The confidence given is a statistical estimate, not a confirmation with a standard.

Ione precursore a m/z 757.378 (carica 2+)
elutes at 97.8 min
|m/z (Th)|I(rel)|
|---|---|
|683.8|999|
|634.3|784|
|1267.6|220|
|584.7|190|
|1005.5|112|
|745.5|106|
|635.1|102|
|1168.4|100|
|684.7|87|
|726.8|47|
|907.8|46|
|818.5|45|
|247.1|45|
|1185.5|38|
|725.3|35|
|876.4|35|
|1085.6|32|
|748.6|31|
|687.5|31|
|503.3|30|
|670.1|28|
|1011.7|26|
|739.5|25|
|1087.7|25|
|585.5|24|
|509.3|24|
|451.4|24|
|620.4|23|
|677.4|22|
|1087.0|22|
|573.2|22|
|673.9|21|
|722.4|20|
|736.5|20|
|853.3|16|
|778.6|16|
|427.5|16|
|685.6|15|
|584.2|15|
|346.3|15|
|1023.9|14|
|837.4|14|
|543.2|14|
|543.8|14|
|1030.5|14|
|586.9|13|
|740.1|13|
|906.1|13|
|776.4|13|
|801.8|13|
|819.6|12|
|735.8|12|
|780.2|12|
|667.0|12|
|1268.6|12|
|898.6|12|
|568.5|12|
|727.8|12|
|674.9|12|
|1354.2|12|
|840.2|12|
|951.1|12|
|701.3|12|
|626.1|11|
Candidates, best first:
* (tmtpro)-WGEAGAEYVVE, probable, 90%
Calculated mass: 1512.7421 Da; Bonds covered: 5 of 10; Specificity: one end was not made by the enzyme; Residues whose order the peaks leave open: W1-E3, A4-A6, V10-E11
Matched peaks: 247.1 y2, 509.3 y4, 620.4 y5-H2O, 677.4 b3, 876.4 b6, 1005.5 b7, 1168.4 b8, 1267.6 b9, 1268.6 b9 13C

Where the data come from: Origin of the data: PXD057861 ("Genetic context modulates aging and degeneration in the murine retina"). The sample comes from Mus musculus. Sample conditions: material: retina; mixed conditions: nine mouse strains at 4, 12 and 18 months, both sexes, plus pooled carrier channel. Digestion enzyme: trypsin. Fragmentation: CID; instrument: Orbitrap Eclipse. Fragments were measured at unit resolution, so match them within 0.5 m/z.